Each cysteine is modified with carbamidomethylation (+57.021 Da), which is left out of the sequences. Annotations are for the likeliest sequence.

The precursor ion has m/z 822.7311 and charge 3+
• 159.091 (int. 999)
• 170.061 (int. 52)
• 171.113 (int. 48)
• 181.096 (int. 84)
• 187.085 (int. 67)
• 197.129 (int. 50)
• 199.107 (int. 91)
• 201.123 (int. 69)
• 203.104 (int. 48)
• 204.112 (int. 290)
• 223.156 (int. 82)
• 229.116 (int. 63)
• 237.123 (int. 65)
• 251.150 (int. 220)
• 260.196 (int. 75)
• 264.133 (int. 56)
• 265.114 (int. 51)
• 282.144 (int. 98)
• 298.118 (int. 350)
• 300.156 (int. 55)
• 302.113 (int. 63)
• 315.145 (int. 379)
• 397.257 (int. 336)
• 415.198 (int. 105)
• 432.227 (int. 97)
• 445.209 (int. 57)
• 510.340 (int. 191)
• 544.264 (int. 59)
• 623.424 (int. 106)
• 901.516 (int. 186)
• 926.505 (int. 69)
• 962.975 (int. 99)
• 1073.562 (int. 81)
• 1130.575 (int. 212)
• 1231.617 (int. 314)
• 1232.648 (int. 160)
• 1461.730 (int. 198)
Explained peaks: 260.196: y(2), 397.257: y(3), 510.340: y(4), 623.424: y(5), 901.516: y(7), 1073.562: y(9), 1130.575: y(10), 1231.617: y(11), 1461.730: y(13), 229.116: b(2), 415.198: b(3), 201.123: a(2), 171.113: PT-28 internal, 181.096: PT-18 internal, 199.107: PT internal, 203.104: TT internal, 223.156: IH-28 internal, 251.150: IH internal, 282.144: PTT-18 internal, 300.156: PTT internal, 302.113: DW internal, 315.145: WQ internal, 159.091: imm(W)
Top candidate: LDWQPTTYTETGGDYDIIHIK
Confidence: 99%
Formula: C112H164N26O37 | Calculated mass: 2465.1751 Da | Precursor mass error: -1.5 ppm | Intensity explained: 73% | Measured neutral mass: 2465.171 Da | Stretches of unproven order: L1-D2, Q4-Y8, T9-E10, G13-D14, Y15-D16, I20-K21

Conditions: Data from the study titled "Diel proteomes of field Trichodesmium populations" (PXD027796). Proteolysis was carried out with trypsin. Instrument: Q Exactive HF.